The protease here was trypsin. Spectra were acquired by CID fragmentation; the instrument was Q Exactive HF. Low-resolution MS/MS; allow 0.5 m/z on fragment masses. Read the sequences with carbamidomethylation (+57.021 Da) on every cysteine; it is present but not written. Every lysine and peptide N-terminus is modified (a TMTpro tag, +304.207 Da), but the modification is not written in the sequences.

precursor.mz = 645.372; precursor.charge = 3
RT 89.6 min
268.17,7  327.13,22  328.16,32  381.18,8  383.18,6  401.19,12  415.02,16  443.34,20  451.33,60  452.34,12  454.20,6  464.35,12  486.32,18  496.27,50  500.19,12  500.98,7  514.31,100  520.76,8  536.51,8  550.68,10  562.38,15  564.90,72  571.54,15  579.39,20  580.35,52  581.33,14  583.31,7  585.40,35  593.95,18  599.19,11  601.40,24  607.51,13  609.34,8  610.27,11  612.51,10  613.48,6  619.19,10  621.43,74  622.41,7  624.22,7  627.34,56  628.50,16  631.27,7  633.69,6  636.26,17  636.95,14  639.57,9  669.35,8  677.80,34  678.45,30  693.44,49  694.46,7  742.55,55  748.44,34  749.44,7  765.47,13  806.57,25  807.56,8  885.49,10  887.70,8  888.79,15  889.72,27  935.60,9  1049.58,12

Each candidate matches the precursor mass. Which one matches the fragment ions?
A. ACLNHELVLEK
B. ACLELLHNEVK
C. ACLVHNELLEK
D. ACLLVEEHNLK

Answer: C
Matched b and y ions per candidate: 8 for A, 6 for B, 16 for C and 5 for D.

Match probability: 99%
Explained peaks: b5++ at 443.34; y1 at 451.33; y1 13C at 452.34; b6++ at 500.19; y2-H2O at 562.38; b7++ at 564.90; y2 at 580.35; y2 13C at 581.33; y7++ at 593.95; b8-H2O++ at 612.51; b8++ or a3 at 621.43; b3-H2O at 631.27; precursor-H2O+++ at 639.57; b9++ at 677.80; y3 at 693.44; y3 13C at 694.46; b10++ at 742.55; b4 at 748.44; b4 13C at 749.44; y4 at 806.57; y4 13C at 807.56; b5 at 885.49; y5 at 935.60; y6 at 1049.58